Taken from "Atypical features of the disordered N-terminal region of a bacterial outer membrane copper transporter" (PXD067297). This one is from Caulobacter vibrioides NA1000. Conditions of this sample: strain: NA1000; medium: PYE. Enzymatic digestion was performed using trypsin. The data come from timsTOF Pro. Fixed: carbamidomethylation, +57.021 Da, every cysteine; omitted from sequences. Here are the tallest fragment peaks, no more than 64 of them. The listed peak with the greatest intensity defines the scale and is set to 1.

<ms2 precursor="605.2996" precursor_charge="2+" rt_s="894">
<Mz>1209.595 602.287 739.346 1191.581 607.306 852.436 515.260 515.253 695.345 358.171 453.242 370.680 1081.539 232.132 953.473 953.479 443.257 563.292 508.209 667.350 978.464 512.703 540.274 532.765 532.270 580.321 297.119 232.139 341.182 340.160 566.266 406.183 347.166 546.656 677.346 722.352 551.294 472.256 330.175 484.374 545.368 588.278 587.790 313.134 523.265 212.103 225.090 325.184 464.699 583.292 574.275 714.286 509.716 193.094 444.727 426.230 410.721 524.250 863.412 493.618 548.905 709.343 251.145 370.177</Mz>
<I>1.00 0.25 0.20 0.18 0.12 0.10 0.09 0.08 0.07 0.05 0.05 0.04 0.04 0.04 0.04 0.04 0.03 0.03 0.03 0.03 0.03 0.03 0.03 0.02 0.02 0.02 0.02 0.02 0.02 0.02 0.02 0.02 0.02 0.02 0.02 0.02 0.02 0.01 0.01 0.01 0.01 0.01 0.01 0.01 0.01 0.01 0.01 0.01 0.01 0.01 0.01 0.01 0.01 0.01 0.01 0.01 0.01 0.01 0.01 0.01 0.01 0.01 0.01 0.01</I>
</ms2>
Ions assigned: y(2) = 232.14 | a(4) = 330.18 | b(4)-H2O = 340.16 | y(3) = 347.17 | b(4) = 358.17 | y(7)++ = 370.18 | b(5)-H2O = 453.24 | y(5) = 515.26 | y(10)-H2O++ = 532.27 | y(6) = 602.29 | a(7) = 667.35 | b(7) = 695.35 | y(7) = 739.35 | y(8) = 852.44 | y(9) = 953.48 | b(10) = 978.46 | y(10) = 1081.54 | parent = 1209.60
Call: GAQTLHSPADGR (almost certain)
Elemental formula: C49H80N18O18
Error: -4.3 ppm
Share of listed intensity explained: 64%
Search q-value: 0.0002
Protein: TonB-dependent receptor (CCNA_01859, A0A0H3C8C8)
Protein positions: 656-667
Taxon: Caulobacter vibrioides
Measured neutral mass: 1208.585 Da
Order not fixed by the main ion series: G1-A2, P8-A9, G11-R12